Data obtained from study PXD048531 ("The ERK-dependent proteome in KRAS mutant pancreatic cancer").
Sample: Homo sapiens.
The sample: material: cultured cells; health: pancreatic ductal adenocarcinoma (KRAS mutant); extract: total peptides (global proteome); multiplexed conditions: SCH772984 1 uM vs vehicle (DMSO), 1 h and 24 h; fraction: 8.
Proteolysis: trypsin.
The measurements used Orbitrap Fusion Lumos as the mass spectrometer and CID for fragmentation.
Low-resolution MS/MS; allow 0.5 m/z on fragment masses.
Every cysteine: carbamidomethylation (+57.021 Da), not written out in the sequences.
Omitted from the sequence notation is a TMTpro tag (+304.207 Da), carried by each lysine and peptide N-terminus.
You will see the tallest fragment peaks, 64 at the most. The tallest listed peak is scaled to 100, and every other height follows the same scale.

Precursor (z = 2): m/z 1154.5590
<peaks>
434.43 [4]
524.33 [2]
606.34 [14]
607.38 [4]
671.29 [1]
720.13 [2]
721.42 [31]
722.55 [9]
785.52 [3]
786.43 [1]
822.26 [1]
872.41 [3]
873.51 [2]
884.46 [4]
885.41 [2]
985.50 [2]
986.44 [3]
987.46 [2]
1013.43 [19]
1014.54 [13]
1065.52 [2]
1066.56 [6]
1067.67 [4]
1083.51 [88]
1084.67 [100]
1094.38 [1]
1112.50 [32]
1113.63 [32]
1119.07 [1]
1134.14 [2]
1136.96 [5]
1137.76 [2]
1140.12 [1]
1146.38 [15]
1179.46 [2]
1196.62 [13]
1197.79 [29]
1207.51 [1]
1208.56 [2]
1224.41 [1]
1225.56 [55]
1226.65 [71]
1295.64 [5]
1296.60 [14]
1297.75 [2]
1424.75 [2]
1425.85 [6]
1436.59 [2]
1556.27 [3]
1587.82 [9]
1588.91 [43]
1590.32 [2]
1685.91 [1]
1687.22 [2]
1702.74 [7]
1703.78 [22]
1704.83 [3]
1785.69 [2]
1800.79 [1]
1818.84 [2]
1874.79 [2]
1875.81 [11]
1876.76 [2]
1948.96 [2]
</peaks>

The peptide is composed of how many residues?
It contains 17 residues.

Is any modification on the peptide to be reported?
No, nothing to report.

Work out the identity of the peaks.
524.33: y4, 872.41: y7, 986.44: y8, 1083.51: y9, 1196.62: y10, 1295.64: y11, 1424.75: y12, 1587.82: y13, 1702.74: y14, 434.43: b1, 606.34: b3, 721.42: b4, 884.46: b5, 1013.43: b6, 1112.50: b7, 1225.56: b8, 1065.52: y9-18, 1066.56: y9-17, 1208.56: b8-17, 1146.38: prec-17^2+, 607.38: b3 isotope, 722.55: b4 isotope, 873.51: y7 isotope, 885.41: b5 isotope, 1014.54: b6 isotope, 1067.67: y9-17 isotope

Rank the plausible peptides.
EGDDYEVIPNSNFYVSR
P(correct): 99%

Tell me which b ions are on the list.
b1, b3, b4, b5, b6, b7 and b8.

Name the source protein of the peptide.
Structural maintenance of chromosomes protein 4 (SMC4, Q9NTJ3), residues 171 to 187.

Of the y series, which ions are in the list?
y4, y7, y8, y9, y10, y11, y12, y13 and y14.